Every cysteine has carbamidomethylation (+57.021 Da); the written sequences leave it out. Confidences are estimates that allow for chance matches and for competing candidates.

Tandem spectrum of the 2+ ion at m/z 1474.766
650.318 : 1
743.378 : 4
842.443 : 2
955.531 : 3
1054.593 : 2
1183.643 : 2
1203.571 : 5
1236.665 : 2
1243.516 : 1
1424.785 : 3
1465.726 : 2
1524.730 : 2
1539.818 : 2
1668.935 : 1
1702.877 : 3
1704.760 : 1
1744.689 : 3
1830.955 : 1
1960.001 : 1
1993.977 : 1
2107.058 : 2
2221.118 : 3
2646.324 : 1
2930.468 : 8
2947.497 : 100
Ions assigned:
| m/z | ion |
|---|---|
| 743.38 | y7 |
| 955.53 | y9 +LV |
| 1054.59 | y10 +V |
| 1183.64 | y11 +E |
| 1424.79 | y13 +QI |
| 1539.82 | y14 +D |
| 1702.88 | y15 +Y |
| 1830.96 | y16 +K |
| 1960.00 | y17 +E |
| 2221.12 | y19 +NF |
| 842.44 | b8 |
| 1524.73 | b13 |
| 1993.98 | b17 |
| 2107.06 | b18 +L |
| 1465.73 | prec-H2O^2 |
Candidate: STIQQGINFEKYDQIEVLVSGNNPVR
Conf.: 90%
Modifications: none
Formula: C129H206N36O43
Intensity explained: 21%
Taxon: Nematostella vectensis
Residues the ladder does not order: S1-I7, Q14-I15, S20-R26

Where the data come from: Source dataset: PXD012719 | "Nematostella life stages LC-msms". Source organism: Nematostella vectensis. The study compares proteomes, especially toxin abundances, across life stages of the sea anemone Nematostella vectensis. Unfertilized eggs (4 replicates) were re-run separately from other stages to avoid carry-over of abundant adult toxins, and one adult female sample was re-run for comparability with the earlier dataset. Protein digestion was performed with trypsin. Instrument = Q Exactive. Note that fragments of known charge are reported as if singly charged.